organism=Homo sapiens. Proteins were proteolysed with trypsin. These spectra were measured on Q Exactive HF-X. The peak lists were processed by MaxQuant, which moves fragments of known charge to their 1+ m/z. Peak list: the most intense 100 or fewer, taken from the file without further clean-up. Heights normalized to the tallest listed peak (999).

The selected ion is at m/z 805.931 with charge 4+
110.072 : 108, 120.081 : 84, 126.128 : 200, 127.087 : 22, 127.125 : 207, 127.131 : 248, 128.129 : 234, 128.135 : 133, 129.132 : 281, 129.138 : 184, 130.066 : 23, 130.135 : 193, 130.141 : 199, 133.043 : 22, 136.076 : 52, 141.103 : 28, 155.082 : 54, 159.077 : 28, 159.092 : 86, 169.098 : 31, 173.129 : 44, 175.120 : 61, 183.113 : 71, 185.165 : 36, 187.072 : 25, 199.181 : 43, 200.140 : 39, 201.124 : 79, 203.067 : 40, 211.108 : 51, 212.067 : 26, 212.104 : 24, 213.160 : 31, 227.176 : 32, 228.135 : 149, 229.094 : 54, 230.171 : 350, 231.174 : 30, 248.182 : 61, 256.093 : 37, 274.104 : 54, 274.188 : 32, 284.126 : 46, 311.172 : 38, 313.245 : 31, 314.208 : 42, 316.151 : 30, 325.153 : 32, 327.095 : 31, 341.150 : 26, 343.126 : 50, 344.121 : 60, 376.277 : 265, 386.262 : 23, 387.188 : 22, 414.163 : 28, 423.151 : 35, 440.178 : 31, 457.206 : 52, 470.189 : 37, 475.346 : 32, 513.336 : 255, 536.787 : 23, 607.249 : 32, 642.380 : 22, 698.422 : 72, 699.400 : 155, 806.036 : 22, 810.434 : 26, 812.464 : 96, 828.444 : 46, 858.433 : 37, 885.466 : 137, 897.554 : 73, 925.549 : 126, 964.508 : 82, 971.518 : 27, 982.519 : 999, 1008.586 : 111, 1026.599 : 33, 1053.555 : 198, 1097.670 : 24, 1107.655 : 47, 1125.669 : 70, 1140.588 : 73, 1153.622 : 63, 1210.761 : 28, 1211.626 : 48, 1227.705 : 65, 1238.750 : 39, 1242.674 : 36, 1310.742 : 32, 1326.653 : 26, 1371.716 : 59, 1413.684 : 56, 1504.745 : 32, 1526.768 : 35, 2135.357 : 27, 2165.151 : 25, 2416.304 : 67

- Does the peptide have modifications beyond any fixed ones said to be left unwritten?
  Yes. What should be reported: a TMT 6/10/11-plex tag on K8 and a TMT 6/10/11-plex tag on K26.

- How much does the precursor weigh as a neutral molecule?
  The value is 3219.695 Da, the product of (m/z − 1.00728) and 4.

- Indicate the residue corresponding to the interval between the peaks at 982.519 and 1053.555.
  For a gap of 71.036, the match is alanine (A), with residue mass 71.037.

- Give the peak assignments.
  376.277 (y1 +K[+229.1629]), 513.336 (y2 +H), 642.380 (y3 +E), 699.400 (y4 +G), 828.444 (y5 +E), 885.466 (y6 +G), 982.519 (y7 +P), 1053.555 (y8 +A), 1140.588 (y9 +S), 1211.626 (y10 +A), 1326.653 (y11 +D), 1413.684 (y12 +S), 1526.768 (y13 +L), 228.135 (b2 +LN), 457.206 (b4 +ND), 810.434 (y5-H2O), 964.508 (y7-H2O), 211.108 (b2-NH3), 325.153 (b3-NH3), 440.178 (b4-NH3), 200.140 (a2), 127.087 (int. PG-CO), 141.103 (int. AP-CO), 155.082 (int. PG), 159.077 (int. AS), 169.098 (int. AP), 173.129 (int. TV-CO), 183.113 (int. TV-H2O), 185.165 (int. VI-CO), 187.072 (int. DA), 199.181 (int. IL-CO), 201.124 (int. TV), 203.067 (int. SD), 213.160 (int. VI), 227.176 (int. IL), 229.094 (int. NN), 256.093 (int. SDA-H2O), 274.104 (int. SDA), 284.126 (int. PGE), 314.208 (int. LTV), 316.151 (int. LSD), 344.121 (int. NND), 387.188 (int. LSDA), 470.189 (int. PGEGE), 607.249 (int. PGEGEH), 698.422 (int. PGWK[+229.1629]), 812.464 (int. PGWK[+229.1629]N), 925.549 (int. PGWK[+229.1629]NL), 110.072 (imm. H), 159.092 (imm. W), 230.171 (tag ion), 126.128 (reporter ion), 127.125 (reporter ion), 127.131 (reporter ion), 128.129 (reporter ion), 128.135 (reporter ion), 129.132 (reporter ion), 129.138 (reporter ion), 130.135 (reporter ion), 130.141 (reporter ion), 231.174 (tag ion M+1)

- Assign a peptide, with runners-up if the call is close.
    LNNDPGWK[+229.1629]NLTVILSDASAPGEGEHK[+229.1629] 0.99